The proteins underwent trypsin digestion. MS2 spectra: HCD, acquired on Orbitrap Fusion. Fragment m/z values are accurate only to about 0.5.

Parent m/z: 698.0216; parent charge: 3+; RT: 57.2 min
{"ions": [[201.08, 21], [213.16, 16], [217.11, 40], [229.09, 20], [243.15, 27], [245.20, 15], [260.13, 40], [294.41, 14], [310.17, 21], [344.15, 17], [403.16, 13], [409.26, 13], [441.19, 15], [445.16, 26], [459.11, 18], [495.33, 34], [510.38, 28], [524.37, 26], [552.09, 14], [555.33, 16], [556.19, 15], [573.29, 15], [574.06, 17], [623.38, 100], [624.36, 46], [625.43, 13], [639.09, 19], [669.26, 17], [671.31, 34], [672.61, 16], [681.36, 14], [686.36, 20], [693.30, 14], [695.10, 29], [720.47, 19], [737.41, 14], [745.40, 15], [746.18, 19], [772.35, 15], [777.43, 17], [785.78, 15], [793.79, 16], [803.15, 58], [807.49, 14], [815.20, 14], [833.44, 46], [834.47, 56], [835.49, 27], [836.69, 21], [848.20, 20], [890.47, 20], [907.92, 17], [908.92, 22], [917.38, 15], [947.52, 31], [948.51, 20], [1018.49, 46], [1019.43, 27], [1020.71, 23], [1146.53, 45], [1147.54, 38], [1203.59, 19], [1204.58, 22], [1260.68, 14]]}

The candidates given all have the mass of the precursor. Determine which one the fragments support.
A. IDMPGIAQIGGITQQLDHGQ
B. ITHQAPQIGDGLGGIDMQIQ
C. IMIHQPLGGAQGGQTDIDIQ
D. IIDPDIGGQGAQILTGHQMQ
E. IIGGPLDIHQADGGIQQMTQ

(C)
b and y ions matched to peaks: 1 for A, 5 for B, 17 for C, 1 for D and 3 for E.

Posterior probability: 99%
Fragment matches: [(260.13, "y2"), (245.20, "b2"), (495.33, "b4"), (623.38, "b5"), (720.47, "b6"), (833.44, "b7"), (890.47, "b8"), (947.52, "b9"), (1018.49, "b10"), (1146.53, "b11"), (574.06, "b11^2"), (1203.59, "b12"), (1260.68, "b13"), (695.10, "b14^2"), (745.40, "b15^2"), (803.15, "b16^2"), (917.38, "b18^2"), (243.15, "y2-NH3"), (907.92, "b18-H2O^2"), (217.11, "a2"), (624.36, "b5 iso1"), (948.51, "b9 iso1"), (1019.43, "b10 iso1"), (1147.54, "b11 iso1")]